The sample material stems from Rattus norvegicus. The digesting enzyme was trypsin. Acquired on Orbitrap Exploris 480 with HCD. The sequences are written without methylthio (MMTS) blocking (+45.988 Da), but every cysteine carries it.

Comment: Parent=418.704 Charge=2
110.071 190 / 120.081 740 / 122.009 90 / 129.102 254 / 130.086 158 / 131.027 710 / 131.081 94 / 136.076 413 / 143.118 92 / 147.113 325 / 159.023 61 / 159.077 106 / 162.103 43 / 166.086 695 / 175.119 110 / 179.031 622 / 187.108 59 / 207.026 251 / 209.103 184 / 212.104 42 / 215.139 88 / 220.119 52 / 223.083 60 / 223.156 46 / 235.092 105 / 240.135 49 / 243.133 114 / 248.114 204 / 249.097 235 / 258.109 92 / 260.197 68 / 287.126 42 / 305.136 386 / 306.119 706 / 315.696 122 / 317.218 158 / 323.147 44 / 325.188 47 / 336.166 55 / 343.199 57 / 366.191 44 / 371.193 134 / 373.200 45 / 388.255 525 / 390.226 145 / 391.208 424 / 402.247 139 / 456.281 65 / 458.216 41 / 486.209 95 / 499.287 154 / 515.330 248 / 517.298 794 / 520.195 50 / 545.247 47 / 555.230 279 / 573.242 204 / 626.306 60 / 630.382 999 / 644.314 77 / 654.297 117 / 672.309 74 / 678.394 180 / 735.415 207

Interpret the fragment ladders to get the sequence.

Precursor record: m/z 418.704 | charge 2+ | neutral mass 835.393 Da.

The y ions, taken from the C-terminus, build up from water plus a proton (19.018):
y1 147.113: +128.095 = K
y2 260.197: +113.084 = L/I
y3 317.218: +57.021 = G
y4 388.255: +71.037 = A
y5 517.298: +129.043 = E
y6 630.382: +113.084 = L/I
Subtract the last y ion from the whole peptide (MH+): 206.02 = a gap consistent with C(+45.99) + G

Putting the steps together: [206.02]LEAGLK. This is not a full sequence. Leu and Ile weigh the same, so both are written L.

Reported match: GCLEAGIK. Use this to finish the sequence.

206.02: GC[+45.9877], 206.018 by calculation
Total: 835.393 Da calculated, 835.393 Da from the precursor.

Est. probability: 99%
Ion assignments:
- 129.102: y1-H2O
- 130.086: y1-NH3
- 147.113: y1
- 179.031: a2
- 207.026: b2
- 258.109: int(EAG)
- 260.197: y2
- 315.696: y6²⁺
- 317.218: y3
- 371.193: int(LEAG)
- 388.255: y4
- 499.287: y5-H2O
- 517.298: y5
- 630.382: y6